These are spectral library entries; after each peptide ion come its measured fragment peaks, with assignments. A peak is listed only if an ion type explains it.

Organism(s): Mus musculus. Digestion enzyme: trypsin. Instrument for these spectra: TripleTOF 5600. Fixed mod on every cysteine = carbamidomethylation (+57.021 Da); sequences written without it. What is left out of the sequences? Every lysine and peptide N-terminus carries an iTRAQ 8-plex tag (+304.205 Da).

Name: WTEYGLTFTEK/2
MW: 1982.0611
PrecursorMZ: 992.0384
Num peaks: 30
305.211 33 whole tag
451.315 69 y1
463.290 41 a1
491.290 100 b1
563.340 14 y2-17
574.323 22 b2-18
580.362 28 y2
592.334 18 b2
681.404 42 y3
693.395 18 a3
703.376 13 b3-18
721.383 96 b3
828.477 41 y4
884.440 35 b4
929.521 43 y5
941.465 48 b5
983.042 31 p-18^2
1026.560 18 a6
1042.614 20 y6
1054.555 52 b6
1099.632 45 y7
1137.578 26 b7-18
1155.613 39 b7
1262.700 48 y8
1284.657 44 b8-18
1302.684 28 b8
1385.684 16 b9-18
1391.725 17 y9
1403.721 17 b9
1492.795 81 y10
Assignment confidence: 0.99

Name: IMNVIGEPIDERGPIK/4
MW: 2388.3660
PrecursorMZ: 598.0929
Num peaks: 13
390.303 17 a1
418.291 100 b1
451.319 40 y1
549.343 13 b2
564.406 14 y2
635.382 13 a3
663.388 50 b3
734.450 11 a4
762.438 37 b4
1003.612 12 y6
1118.648 12 y7
1328.776 18 y9
1514.856 13 y11
Assignment confidence: 0.90

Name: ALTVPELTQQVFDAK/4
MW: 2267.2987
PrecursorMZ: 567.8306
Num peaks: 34
101.070 5 imm Q
197.128 7 int. VP
199.107 23 int. PE-28
212.103 4 int. TQ-18
215.138 5 int. LT
227.102 54 int. PE
230.113 12 int. TQ
235.107 4 int. FD-28
257.124 5 int. QQ
263.102 7 int. FD
305.210 12 whole tag
325.186 3 int. LTQ-18
326.172 5 int. VPE
340.186 23 int. PEL
343.197 4 int. LTQ
348.252 7 a1
358.172 7 int. TQQ
376.247 94 b1
441.235 12 int. PELT
451.315 30 y1
461.336 11 a2
489.331 45 b2
522.351 35 y2
562.383 5 a3
572.368 100 b3-18
590.377 44 b3
637.378 26 y3
661.451 4 a4
671.435 18 b4-18
689.446 23 b4
697.351 15 int. PELTQQ
784.449 26 y4
883.516 6 y5
915.542 8 b6
Assignment confidence: 0.99

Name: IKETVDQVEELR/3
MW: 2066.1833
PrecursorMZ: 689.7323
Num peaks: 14
288.198 100 y2
417.245 41 y3
546.287 38 y4
647.888 41 b6^2
756.388 37 y6-17
773.408 66 y6
825.450 81 y11^2
882.001 62 b10-17^2
888.443 41 y7
987.495 50 y8
1088.569 62 y9
1199.574 56 y10-18
1217.623 54 y10
1650.951 52 b9
Assignment confidence: 0.99